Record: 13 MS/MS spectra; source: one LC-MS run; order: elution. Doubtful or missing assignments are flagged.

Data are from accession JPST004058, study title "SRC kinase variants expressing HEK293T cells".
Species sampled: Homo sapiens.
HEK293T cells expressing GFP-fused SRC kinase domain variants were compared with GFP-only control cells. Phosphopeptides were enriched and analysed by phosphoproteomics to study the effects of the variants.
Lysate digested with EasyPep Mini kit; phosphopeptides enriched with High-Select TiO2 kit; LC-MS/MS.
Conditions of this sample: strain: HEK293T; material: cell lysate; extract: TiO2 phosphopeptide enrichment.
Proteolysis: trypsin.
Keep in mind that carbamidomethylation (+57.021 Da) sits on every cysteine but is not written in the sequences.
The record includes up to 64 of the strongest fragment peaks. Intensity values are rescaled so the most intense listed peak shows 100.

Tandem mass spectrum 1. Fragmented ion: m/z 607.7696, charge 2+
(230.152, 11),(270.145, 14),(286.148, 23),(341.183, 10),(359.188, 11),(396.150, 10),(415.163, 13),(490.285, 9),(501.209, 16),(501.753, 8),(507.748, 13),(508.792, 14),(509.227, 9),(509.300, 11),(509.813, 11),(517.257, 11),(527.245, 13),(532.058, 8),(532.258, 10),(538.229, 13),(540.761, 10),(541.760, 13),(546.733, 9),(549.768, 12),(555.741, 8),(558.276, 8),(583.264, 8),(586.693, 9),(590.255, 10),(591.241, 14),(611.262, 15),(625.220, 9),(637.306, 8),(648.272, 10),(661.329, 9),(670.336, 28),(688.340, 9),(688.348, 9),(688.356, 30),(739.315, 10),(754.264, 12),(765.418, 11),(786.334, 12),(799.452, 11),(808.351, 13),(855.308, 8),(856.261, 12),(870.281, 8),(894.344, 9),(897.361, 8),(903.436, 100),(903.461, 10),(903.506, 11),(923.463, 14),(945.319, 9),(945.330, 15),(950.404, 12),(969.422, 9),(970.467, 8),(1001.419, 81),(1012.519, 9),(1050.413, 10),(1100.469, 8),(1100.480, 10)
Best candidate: NVSQES[Phospho]LETK, 0.70; else NVSQESLET[Phospho]K, 0.15
The doubt is over which residue is modified.
Neutral mass: 1213.525 Da
Annotation under the best match:
- y4, 490.285
- y6, 786.334
- y8, 1001.419
- y8(2+), 501.209
- y9, 1100.480
- y2-18, 230.152
- y3-18, 359.188
- y6-98, 688.348
- y7-17, 897.361
- y8-98, 903.436
- y9-98(2+), 501.753
- b9-18, 1050.413

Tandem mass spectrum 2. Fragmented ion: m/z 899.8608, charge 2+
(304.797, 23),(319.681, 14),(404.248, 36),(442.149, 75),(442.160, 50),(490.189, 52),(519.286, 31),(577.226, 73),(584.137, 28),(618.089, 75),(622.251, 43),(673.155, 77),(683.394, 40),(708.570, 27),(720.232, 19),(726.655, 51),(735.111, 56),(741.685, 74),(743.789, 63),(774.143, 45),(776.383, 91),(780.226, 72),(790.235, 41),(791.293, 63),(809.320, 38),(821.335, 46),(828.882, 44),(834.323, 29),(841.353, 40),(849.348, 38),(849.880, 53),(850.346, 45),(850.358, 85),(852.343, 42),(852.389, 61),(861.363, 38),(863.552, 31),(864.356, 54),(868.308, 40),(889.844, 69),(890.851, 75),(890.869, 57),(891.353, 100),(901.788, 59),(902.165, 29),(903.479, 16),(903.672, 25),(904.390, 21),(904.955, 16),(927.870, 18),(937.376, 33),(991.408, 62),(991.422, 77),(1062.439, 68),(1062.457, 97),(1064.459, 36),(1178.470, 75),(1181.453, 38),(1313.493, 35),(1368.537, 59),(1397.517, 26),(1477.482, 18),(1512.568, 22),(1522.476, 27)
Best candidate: QGSDAYDAQTY[Phospho]DVASK, 0.65; else QGSDAYDAQT[Phospho]YDVASK, 0.25
The doubt is over which residue is modified.
Neutral mass: 1797.707 Da
Annotation under the best match:
- y4, 404.248
- y5, 519.286
- y8, 991.408
- y9, 1062.457
- b6, 622.251
- b5-17, 442.160
- b8-17, 791.293
- prec-18(2+), 890.851
- prec-17(2+), 891.353

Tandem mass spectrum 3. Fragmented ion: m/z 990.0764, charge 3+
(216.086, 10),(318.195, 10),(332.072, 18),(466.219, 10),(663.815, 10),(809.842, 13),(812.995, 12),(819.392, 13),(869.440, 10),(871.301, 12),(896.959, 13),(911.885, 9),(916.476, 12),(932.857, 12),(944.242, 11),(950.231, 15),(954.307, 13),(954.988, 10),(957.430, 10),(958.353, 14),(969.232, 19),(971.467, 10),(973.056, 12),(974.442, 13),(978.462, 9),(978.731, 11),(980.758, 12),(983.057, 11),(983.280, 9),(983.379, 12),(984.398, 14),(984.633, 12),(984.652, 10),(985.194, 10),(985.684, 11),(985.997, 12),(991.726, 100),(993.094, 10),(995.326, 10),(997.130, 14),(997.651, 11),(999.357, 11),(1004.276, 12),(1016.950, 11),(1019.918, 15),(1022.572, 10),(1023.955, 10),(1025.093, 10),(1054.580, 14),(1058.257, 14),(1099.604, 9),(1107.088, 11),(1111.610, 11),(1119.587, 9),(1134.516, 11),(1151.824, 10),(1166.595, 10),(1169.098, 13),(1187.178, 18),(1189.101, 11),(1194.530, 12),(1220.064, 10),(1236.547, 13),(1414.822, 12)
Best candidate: S[Phospho]EAAAPHTDAGGGLSSDEEEGTSSQAEAAR, 0.45
Neutral mass: 2967.207 Da
Annotation:
- y8, 819.392
- prec-98(3+), 957.430
- prec-17(3+), 984.398

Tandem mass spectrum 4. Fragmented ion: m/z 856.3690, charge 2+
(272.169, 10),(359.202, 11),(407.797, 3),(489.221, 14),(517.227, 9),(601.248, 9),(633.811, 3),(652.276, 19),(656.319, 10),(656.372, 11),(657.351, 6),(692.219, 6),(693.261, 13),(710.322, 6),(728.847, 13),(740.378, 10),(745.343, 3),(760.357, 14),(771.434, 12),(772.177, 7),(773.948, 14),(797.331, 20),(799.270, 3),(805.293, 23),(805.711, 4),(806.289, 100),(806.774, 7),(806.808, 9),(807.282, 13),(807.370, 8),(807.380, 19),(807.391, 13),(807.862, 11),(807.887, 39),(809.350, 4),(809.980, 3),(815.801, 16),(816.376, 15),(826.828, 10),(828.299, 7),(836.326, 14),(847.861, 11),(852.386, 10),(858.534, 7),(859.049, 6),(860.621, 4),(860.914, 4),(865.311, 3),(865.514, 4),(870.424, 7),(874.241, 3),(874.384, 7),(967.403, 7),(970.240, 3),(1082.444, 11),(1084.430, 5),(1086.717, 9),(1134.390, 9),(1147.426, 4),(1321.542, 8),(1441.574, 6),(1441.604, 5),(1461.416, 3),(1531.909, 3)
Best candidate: SSENVLDEEGGRS[Phospho]PR, 0.90
Elemental formula: C64H107N22O31P
Calculated mass: 1710.7210 Da
Mass error: +1.4 ppm
Matched intensity: 13%
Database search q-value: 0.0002
Neutral mass: 1710.723 Da
Annotation:
- y2, 272.169
- y8, 967.403
- y9, 1082.444
- b5, 517.227
- b7, 745.343
- b8, 874.384
- y7-98, 740.378
- prec-98(2+), 807.380
- prec-17(2+), 847.861

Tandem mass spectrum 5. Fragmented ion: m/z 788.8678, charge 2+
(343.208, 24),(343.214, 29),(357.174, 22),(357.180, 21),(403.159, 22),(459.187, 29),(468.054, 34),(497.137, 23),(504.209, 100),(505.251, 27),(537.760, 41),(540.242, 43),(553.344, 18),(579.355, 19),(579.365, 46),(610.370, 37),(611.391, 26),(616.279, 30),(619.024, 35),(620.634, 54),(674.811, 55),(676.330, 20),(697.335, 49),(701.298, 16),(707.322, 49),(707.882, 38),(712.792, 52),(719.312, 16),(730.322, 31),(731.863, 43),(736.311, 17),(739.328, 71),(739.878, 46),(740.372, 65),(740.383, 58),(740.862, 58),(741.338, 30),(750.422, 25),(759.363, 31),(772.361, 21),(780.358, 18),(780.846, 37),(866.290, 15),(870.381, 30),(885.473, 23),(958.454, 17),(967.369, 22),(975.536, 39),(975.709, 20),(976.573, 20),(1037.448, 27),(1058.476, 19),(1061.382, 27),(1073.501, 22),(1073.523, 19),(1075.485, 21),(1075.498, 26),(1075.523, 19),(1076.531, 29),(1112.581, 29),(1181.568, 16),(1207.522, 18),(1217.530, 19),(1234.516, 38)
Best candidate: VEQM[Oxidation]PQAS[Phospho]PGLAPR, 0.99
Elemental formula: C63H106N19O24PS
Calculated mass: 1575.7116 Da
Mass error: +6.0 ppm
Matched intensity: 32%
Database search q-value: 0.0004
Neutral mass: 1575.721 Da
Annotation:
- y3, 343.208
- y6, 610.370
- y10, 1073.523
- y12(2+), 674.811
- y13(2+), 739.328
- b3, 357.174
- b4, 504.209
- b8, 967.369
- b11, 1234.516
- y7-18, 759.363
- y8-98, 750.422
- y9-18, 958.454
- y10-98, 975.536
- y13-18(2+), 730.322
- prec-98(2+), 739.878
- prec-17(2+), 780.358
- prec-98(2+) M+1, 740.383

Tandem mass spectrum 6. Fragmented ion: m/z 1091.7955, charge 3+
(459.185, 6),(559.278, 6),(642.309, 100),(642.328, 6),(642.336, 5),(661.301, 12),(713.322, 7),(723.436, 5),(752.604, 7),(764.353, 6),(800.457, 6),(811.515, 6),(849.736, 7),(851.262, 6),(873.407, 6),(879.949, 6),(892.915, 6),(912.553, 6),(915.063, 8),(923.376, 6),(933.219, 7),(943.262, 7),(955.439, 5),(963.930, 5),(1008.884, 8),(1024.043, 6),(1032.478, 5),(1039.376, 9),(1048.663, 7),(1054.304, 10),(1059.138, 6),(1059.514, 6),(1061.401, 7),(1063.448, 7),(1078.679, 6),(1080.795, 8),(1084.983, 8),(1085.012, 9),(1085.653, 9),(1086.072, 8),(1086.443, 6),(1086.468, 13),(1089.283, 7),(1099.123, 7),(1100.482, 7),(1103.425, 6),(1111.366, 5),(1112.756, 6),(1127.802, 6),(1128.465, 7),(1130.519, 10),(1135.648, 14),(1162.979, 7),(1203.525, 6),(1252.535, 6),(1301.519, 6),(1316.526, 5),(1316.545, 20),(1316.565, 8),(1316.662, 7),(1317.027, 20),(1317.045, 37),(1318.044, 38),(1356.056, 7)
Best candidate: ITETGAVKPTGECSGEQS[Phospho]PDTNYEPPGEDK, 0.25; else ITETGAVKPTGECSGEQSPDTNY[Phospho]EPPGEDK, 0.15; else ITETGAVKPTGECSGEQSPDT[Phospho]NYEPPGEDK, 0.15
The doubt is over which residue is modified.
Neutral mass: 3272.365 Da
Annotation under the best match:
- y6, 642.309
- y23(2+), 1301.519
- b8, 800.457
- b17(2+), 873.407
- b24(2+), 1316.545
- y23-98(2+), 1252.535
- b25-18(2+), 1356.056
- prec-98(3+), 1059.138

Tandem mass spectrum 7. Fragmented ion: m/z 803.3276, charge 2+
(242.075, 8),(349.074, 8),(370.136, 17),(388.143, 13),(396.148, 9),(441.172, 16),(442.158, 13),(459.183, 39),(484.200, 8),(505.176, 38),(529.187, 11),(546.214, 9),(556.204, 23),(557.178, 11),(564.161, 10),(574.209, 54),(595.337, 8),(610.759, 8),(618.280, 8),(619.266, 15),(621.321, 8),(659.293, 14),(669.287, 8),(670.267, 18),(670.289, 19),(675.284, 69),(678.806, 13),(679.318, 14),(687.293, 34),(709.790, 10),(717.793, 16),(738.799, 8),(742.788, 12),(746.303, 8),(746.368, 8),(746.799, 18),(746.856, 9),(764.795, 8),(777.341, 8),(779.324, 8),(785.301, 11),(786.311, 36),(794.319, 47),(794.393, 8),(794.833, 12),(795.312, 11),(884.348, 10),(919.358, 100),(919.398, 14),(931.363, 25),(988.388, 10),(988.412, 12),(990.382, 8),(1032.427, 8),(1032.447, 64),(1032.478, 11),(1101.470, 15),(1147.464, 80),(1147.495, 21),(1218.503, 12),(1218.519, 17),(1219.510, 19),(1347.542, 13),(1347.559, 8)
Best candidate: NGSEADIDEGLY[Phospho]SR, 0.99
Elemental formula: C62H97N18O30P
Calculated mass: 1604.6356 Da
Mass error: +3.2 ppm
Matched intensity: 67%
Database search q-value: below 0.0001
Neutral mass: 1604.641 Da
Annotation:
- y3, 505.176
- y5, 675.284
- y7, 919.358
- y8, 1032.447
- y9, 1147.464
- y10, 1218.503
- y11, 1347.542
- y12(2+), 717.793
- y13(2+), 746.303
- b4, 388.143
- b5, 459.183
- b6, 574.209
- b7, 687.293
- b9, 931.363
- b10, 988.388
- b11, 1101.470
- y6-18, 786.311
- b3-17, 242.075
- b4-18, 370.136
- b5-18, 441.172
- b5-17, 442.158
- b6-18, 556.204
- b6-17, 557.178
- b7-18, 669.287
- b7-17, 670.267
- b8-17, 785.301
- a6, 546.214
- prec-18(2+), 794.319

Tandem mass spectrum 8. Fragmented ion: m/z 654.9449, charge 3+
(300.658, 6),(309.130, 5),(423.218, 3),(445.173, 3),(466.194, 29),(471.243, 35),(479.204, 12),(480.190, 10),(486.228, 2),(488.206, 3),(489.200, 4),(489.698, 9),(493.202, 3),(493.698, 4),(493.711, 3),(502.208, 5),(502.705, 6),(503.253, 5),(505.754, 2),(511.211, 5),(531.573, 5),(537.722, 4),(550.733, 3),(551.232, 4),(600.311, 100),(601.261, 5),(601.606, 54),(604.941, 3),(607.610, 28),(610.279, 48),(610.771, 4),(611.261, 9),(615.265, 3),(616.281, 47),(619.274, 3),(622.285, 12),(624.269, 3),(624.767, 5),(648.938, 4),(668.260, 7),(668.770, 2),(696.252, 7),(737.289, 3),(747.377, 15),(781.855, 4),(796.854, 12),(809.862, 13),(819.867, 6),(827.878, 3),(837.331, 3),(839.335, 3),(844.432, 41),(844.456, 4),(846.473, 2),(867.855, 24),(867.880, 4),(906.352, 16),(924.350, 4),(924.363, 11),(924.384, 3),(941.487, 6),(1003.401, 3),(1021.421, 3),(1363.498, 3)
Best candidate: EVGGGHGCTS[Phospho]PPFPQEAR, 0.85
Elemental formula: C79H120N25O30PS
Calculated mass: 1961.8091 Da
Mass error: +1.9 ppm
Matched intensity: 41%
Neutral mass: 1961.813 Da
Annotation:
- y4, 503.253
- y5, 600.311
- y5(2+), 300.658
- y6, 747.377
- y7, 844.432
- y8, 941.487
- y8(2+), 471.243
- y15(2+), 839.335
- y16(2+), 867.855
- b13, 1363.498
- y4-17, 486.228
- y9-98(2+), 505.754
- b9-18, 837.331
- b10-98, 924.363
- b11-98, 1021.421
- b11-98(2+), 511.211
- prec-98(3+), 622.285
- prec-18(3+), 648.938
- int GGGH, 309.130

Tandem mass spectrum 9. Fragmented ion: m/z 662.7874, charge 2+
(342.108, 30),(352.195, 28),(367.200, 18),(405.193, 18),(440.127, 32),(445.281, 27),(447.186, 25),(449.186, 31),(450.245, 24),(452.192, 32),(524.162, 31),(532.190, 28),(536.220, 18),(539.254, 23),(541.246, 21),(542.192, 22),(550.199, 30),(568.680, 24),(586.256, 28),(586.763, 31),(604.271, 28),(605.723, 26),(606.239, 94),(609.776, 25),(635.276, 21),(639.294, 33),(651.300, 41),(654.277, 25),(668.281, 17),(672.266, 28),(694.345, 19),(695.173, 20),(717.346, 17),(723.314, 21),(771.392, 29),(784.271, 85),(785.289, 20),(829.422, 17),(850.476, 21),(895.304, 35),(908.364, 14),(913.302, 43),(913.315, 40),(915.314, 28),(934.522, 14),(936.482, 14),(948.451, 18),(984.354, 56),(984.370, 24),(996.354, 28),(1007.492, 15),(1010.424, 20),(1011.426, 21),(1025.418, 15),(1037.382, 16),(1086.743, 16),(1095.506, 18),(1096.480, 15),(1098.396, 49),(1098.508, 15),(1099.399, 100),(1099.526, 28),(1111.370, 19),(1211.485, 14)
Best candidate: LINAEY[Phospho]ACYK, 0.95
Elemental formula: C56H86N13O20PS
Calculated mass: 1323.5570 Da
Mass error: +2.4 ppm
Matched intensity: 24%
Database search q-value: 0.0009
Neutral mass: 1323.560 Da
Annotation:
- y4, 541.246
- y5, 784.271
- y6, 913.315
- y7, 984.354
- y8, 1098.396
- y9, 1211.485
- y9(2+), 606.239
- y6-18, 895.304
- prec-17(2+), 654.277

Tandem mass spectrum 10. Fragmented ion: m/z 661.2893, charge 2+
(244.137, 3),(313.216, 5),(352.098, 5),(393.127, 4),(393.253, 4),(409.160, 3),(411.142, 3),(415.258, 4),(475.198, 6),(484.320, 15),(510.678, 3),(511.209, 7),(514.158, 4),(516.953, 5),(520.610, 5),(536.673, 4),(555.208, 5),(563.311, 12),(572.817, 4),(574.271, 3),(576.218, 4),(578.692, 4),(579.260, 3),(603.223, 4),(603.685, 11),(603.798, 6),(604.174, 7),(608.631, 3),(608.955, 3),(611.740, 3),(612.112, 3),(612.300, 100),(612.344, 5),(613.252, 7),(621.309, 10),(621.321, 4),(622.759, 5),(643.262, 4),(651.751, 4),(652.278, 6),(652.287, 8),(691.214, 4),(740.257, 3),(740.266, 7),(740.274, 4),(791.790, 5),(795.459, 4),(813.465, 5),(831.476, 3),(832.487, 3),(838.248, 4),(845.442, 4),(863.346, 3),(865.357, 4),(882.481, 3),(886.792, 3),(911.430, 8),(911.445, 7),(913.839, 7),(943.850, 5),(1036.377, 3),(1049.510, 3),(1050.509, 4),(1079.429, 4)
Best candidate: SRS[Phospho]PYS[Phospho]PVLR, 0.60; else SRS[Phospho]PY[Phospho]SPVLR, 0.15; else S[Phospho]RSPYS[Phospho]PVLR, 0.10
The doubt is over which residue is modified.
Neutral mass: 1320.564 Da
Annotation under the best match:
- y4, 484.320
- y7, 911.445
- b2, 244.137
- b3, 411.142
- b6, 838.248
- y7-98, 813.465
- b3-18, 393.127
- b6-98, 740.274
- prec-98(2+), 612.300
- prec-18(2+), 652.287

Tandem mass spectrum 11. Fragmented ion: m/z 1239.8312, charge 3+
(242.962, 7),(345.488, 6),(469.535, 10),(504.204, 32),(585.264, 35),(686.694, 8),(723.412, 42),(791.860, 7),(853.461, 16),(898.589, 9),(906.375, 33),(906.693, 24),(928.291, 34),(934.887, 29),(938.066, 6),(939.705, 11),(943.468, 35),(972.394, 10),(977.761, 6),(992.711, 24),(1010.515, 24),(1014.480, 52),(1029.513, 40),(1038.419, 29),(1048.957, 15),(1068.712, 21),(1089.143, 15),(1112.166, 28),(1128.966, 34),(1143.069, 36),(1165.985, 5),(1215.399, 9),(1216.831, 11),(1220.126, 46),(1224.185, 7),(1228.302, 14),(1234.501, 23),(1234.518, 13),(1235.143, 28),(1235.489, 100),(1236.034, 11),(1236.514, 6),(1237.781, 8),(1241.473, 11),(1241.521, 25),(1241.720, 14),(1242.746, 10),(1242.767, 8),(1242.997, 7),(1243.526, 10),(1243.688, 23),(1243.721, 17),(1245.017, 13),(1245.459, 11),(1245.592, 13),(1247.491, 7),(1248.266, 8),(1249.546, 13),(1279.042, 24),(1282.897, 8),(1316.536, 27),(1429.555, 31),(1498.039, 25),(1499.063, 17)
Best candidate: QGSGSSQPMEVQEGY[Phospho]GFGSGDDPY[Phospho]SSAEPHVSGVK, 0.40
Neutral mass: 3716.472 Da
Annotation:
- y7, 723.412
- y10, 1010.515
- y17(2+), 906.375
- y18(2+), 934.887
- y26(2+), 1429.555
- b6, 504.204

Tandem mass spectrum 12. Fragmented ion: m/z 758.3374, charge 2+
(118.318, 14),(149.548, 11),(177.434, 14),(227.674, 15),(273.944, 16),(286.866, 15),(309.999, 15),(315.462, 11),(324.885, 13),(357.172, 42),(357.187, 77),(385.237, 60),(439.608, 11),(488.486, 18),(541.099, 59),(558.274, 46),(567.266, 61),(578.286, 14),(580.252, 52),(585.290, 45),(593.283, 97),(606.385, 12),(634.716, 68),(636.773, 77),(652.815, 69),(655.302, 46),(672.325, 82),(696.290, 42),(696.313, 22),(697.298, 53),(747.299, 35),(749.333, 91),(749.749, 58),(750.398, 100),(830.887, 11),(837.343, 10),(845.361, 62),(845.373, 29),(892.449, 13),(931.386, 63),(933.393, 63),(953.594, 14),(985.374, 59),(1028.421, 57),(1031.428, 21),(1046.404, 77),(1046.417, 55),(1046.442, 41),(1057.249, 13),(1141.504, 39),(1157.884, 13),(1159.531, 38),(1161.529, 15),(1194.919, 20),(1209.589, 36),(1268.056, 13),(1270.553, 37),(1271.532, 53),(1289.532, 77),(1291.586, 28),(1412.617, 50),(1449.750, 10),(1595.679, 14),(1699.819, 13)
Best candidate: NIEIDSPY[Phospho]EISR, 0.90
Elemental formula: C62H99N16O26P
Calculated mass: 1514.6654 Da
Mass error: -3.4 ppm
Matched intensity: 30%
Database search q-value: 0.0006
Neutral mass: 1514.660 Da
Annotation:
- y5, 747.299
- y7, 931.386
- y8, 1046.417
- y9(2+), 580.252
- b3, 357.172
- b5, 585.290
- b6, 672.325
- y8-18, 1028.421
- y9-18, 1141.504
- y10-18, 1270.553
- y10-17, 1271.532
- b5-18, 567.266
- b6-17, 655.302
- prec-18(2+), 749.333

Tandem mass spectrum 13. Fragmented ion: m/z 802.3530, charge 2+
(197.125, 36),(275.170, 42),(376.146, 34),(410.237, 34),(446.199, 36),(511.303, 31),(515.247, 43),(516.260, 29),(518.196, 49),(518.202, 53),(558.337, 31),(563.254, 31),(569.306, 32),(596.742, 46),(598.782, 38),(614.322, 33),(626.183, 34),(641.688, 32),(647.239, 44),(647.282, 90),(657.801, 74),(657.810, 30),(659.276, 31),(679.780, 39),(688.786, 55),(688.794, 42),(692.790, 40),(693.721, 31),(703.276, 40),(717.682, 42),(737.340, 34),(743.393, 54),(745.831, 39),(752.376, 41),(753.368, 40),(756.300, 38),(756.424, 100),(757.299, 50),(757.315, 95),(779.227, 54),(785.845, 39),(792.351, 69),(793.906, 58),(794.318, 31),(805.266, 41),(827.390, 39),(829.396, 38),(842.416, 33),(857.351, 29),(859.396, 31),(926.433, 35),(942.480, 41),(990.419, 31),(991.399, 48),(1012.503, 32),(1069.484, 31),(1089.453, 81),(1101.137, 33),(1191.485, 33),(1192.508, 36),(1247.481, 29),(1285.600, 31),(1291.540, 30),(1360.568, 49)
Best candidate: GAVWTVDEVEY[Phospho]QK, 0.90
Elemental formula: C69H103N16O26P
Calculated mass: 1602.6967 Da
Mass error: -3.3 ppm
Matched intensity: 15%
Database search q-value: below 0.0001
Neutral mass: 1602.691 Da
Annotation:
- y2, 275.170
- y3, 518.202
- y4, 647.239
- y8, 1089.453
- y10(2+), 688.794
- b6, 614.322
- y6-18, 857.351
- y10-18(2+), 679.780
- prec-98(2+), 753.368